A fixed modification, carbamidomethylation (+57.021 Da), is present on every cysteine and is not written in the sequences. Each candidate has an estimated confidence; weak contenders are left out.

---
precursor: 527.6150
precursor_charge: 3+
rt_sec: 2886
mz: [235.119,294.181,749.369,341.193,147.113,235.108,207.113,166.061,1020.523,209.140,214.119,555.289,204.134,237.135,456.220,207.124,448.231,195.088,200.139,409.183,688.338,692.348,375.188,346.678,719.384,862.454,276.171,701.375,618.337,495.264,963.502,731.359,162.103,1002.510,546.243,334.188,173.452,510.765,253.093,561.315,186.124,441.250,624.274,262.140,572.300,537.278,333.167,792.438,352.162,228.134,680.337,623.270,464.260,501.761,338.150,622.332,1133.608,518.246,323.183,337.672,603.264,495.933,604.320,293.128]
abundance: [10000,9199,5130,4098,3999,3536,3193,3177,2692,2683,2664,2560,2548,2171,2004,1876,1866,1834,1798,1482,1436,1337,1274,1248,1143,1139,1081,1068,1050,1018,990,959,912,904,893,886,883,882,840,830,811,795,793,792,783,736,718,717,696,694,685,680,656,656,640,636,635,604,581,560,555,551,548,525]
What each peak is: y1 = 147.11, y2 = 204.13, y3 = 341.19, y4 = 456.22, y5 = 555.29, y6 = 692.35, y6(2+) = 346.68, y7 = 749.37, y7(2+) = 375.19, y8 = 862.45, y9 = 963.50, y10 = 1020.52, y10(2+) = 510.77, y11 = 1133.61, y14(3+) = 495.26, b2 = 235.12, b3 = 334.19, b4 = 448.23, b5 = 561.32, b6 = 618.34, b7 = 719.38, y2-H2O = 186.12, y3-H2O = 323.18, y5-H2O = 537.28, y6-H2O(2+) = 337.67, y7-H2O = 731.36, y10-H2O = 1002.51, y10-H2O(2+) = 501.76, b7-H2O = 701.38, a2 = 207.12, internal GH = 195.09, internal NI-CO = 200.14, internal HV-CO = 209.14, internal VN = 214.12, internal NI = 228.13, internal HV = 237.14, internal DH = 253.09, internal HVD = 352.16, internal GHVD = 409.18, internal HVNI = 464.26
Matches:
  PHVNIGTIGHVDHGK	very strong, 99%
Modifications: none
Molecular formula: C69H109N23O20
Monoisotopic mass: 1579.8219 Da
Precursor mass error: +0.8 ppm
Matched intensity: 67%
Cleavages seen: 14 of 14
Protein match: Elongation factor Tu (tuf, Q8R603)
Species: Fusobacterium nucleatum
Order not fixed by the main ion series: none

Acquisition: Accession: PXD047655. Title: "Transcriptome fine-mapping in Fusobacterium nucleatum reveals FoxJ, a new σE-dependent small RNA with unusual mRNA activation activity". Sampled organism(s): Fusobacterium nucleatum subsp. nucleatum ATCC 23726. The study maps transcript 5' and 3' ends in Fusobacterium nucleatum and characterises FoxJ, a sigma E-dependent small RNA. Proteomics compared cells overexpressing FoxJ from a plasmid with empty-plasmid controls, by analysis of an excised SDS gel band and by label-free total proteome analysis. The sample: strain: ATCC 23726; material: cells; genome: NZ_CP028109.1. The proteins were cleaved with trypsin. The instrument in this experiment was Orbitrap Fusion; ions were fragmented by HCD.